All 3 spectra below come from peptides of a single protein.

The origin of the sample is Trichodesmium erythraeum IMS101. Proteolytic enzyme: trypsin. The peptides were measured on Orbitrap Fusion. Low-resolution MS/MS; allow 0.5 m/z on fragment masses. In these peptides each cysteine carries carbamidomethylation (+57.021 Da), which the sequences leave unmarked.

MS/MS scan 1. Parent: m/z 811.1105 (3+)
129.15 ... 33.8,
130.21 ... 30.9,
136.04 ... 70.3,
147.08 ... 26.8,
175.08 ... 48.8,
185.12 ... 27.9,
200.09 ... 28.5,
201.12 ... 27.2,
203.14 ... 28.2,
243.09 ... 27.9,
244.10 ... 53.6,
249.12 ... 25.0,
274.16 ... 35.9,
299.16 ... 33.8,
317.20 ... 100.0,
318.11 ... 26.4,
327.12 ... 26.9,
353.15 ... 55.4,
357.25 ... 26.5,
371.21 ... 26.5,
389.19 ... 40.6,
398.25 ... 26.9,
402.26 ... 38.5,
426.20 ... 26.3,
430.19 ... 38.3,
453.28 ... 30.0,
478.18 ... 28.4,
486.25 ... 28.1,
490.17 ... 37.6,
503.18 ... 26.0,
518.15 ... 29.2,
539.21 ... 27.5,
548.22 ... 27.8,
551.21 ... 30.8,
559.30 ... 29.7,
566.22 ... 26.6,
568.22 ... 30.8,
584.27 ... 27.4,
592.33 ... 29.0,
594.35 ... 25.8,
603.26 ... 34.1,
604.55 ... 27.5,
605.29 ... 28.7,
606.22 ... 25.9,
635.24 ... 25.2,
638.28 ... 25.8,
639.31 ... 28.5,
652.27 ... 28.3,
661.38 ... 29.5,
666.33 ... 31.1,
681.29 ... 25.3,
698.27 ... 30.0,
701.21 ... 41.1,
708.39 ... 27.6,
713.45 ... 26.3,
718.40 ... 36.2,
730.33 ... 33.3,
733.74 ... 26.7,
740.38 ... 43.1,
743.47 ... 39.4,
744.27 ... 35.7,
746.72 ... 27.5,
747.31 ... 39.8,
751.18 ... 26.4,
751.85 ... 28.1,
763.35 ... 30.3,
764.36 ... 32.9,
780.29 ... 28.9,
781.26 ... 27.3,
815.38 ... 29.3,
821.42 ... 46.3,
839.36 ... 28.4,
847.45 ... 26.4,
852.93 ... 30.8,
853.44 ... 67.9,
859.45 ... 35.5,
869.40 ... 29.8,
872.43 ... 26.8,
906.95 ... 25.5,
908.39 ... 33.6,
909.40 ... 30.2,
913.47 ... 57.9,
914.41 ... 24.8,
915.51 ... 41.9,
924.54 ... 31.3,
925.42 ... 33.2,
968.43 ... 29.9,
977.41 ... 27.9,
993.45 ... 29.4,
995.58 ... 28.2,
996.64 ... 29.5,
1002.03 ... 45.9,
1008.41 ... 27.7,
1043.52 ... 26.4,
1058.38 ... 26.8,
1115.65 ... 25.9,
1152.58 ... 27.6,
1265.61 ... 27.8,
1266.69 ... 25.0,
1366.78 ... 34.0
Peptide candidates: {"MANLATIGSHAVNGVAALHTELLK": "near certain"}
Peak assignments:
b3 317.20
y7 853.44
a2 175.08
y20++ 1002.03
y6 740.38
y18++ 915.51
b4 430.19
y14++ 718.40
b9 859.45
y5 603.26
y1-H2O 129.15
y8 924.54
a10 968.43
y9 995.58
b2 203.14
b2-H2O 185.12
y12 1265.61
b6-H2O or b12++ 584.27
y1 147.08
y21++ 1058.38
y12 isotope 1266.69

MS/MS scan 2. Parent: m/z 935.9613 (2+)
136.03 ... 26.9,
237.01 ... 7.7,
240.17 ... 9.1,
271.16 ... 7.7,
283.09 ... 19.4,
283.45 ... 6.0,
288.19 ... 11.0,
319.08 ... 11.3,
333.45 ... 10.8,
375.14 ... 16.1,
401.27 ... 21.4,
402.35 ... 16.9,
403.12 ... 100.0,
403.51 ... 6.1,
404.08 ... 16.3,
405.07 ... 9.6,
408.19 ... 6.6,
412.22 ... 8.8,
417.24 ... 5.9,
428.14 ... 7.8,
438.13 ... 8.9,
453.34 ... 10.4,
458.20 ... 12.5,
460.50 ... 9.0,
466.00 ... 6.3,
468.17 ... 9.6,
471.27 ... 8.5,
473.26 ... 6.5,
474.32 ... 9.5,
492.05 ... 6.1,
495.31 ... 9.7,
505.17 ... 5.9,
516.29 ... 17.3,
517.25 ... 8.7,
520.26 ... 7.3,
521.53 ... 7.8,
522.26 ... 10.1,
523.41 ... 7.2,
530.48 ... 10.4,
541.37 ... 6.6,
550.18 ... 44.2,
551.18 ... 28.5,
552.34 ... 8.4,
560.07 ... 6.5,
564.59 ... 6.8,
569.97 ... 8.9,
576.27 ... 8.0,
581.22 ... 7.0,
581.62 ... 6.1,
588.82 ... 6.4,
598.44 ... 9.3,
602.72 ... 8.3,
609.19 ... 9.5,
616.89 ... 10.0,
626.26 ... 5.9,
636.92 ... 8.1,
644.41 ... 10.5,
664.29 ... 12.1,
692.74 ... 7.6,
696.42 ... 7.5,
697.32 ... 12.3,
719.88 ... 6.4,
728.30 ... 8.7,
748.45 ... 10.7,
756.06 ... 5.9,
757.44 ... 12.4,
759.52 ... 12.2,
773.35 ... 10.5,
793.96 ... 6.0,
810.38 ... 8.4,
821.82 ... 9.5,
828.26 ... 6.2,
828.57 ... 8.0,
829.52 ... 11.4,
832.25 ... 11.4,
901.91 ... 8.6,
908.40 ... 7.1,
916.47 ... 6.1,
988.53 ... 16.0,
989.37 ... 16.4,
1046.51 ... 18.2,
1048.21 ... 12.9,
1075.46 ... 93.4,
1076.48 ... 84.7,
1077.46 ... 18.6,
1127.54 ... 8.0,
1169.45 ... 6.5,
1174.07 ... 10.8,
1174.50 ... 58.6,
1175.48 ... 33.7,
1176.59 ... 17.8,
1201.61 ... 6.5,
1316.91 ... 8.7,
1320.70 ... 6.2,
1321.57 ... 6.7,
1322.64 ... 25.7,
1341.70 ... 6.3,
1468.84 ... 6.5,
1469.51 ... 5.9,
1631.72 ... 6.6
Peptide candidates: {"[Gln->pyro-Glu]-QQYFFVSCALQDILR": "near certain"}
Peak assignments:
b3 403.12
y9 1075.46
y10 1174.50
b4 550.18
y10 isotope 1175.48
immonium Y 136.03
y3 401.27
y4 516.29
a3 375.14
y8 988.53
y6 757.44
b5 697.32
y2 288.19
y5 644.41
a4 522.26
b2 240.17
y7 828.57
y2-NH3 271.16
y11 1321.57
y13 1631.72
y12 1468.84
y5-H2O 626.26

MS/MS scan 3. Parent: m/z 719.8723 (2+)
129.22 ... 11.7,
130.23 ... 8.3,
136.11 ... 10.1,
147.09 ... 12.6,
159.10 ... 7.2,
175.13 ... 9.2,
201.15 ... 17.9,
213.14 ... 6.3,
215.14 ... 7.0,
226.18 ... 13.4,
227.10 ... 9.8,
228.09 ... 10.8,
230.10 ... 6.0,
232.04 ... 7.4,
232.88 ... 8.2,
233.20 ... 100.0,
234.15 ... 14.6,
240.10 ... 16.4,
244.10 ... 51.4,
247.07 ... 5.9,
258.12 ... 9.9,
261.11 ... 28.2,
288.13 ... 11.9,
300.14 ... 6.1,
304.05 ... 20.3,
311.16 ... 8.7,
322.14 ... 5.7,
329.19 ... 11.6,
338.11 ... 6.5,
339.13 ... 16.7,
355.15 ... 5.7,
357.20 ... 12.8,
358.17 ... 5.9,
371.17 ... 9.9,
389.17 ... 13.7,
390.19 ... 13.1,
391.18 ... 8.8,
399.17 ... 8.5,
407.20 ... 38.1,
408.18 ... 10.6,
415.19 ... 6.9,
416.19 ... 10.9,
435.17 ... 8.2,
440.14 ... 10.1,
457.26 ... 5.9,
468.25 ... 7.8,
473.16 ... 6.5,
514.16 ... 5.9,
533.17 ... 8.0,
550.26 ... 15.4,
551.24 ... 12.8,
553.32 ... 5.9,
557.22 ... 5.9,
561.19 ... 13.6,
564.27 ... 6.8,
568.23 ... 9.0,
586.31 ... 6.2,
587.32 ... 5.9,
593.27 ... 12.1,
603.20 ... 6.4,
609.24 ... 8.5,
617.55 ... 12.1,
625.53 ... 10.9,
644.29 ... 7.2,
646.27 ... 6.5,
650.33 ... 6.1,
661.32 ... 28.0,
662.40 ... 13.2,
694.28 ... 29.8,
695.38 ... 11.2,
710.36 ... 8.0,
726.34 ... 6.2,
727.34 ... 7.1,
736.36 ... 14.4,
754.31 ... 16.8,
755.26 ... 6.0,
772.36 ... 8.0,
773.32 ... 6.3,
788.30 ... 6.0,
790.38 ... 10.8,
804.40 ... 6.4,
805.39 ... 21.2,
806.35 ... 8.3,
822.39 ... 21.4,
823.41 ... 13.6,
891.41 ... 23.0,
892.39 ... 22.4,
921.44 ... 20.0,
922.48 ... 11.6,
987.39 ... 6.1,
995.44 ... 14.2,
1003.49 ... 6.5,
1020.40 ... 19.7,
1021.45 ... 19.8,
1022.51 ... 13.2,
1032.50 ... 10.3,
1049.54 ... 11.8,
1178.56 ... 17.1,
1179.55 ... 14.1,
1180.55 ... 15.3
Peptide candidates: {"FIEQVQTWYPK": "near certain"}
Peak assignments:
a2 233.20
y2 244.10
y3 407.20
y5 694.28
b2 261.11
y6 822.39
y6-NH3 805.39
y7 921.44
y9 1178.56
y9 isotope 1179.55
y3-H2O 389.17
y6 isotope 823.41
y2-H2O 226.18
y1 147.09
y4 593.27
y8 1049.54
y7 isotope 922.48
y5 isotope 695.38
y3 isotope 408.18
b8 1032.50
immonium Y 136.11
y6-NH3 isotope 806.35
immonium W 159.10
b6-H2O 727.34
y10++ 646.27
y6-H2O 804.40

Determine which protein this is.
Alpha-1,4 glucan phosphorylase (Tery_3694, Q10YB9).

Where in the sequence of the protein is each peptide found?
QQYFFVSCALQDILR (304-318), FIEQVQTWYPK (411-421), MANLATIGSHAVNGVAALHTELLK (442-465).

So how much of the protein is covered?
50 of its 849 residues (6%).